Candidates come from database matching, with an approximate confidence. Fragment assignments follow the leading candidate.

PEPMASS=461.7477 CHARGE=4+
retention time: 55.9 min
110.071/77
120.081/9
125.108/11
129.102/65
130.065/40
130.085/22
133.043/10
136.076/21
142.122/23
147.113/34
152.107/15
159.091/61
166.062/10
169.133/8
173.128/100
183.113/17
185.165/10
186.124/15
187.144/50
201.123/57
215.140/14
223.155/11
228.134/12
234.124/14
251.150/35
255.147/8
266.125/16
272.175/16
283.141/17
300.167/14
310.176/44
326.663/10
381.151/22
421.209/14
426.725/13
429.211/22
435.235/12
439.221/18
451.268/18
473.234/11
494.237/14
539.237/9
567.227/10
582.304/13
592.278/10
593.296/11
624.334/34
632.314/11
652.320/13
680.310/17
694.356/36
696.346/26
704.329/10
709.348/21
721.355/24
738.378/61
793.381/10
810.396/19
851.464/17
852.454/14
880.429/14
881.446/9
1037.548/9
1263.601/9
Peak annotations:
110.071 → imm(H)
129.102 → y1-H2O
738.378 → y6
159.091 → imm(W)
187.144 → a2
310.176 → y2
147.113 → y1
624.334 → y5
721.355 → y6-NH3
381.151 → internal HQD
130.085 → y1-NH3
429.211 → internal NGKE
709.348 → y11 2+
136.076 → imm(Y)
451.268 → internal TVLH
439.221 → y3
851.464 → y7
421.209 → y3-H2O
215.140 → b2
300.167 → internal NGK
494.237 → internal LHQD
473.234 → y11 3+
1037.548 → y8
1263.601 → y10-NH3
First choice: LTVLHQDWLNGKEYK (0.99)
Elemental formula: C85H130N22O24
Bond coverage: 9 of 14
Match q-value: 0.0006
Specificity: one end was not made by the enzyme
Order not shown by the fragments: L1-T2, V3-L4, H5-D7, G11-K12

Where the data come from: Sample origin: Homo sapiens. Sample conditions: material: urine; method: Orbitrap Exploris 480, FAIMS 3 compensation voltages, 180 min gradient. The protease used was trypsin. Fragmentation was done with HCD.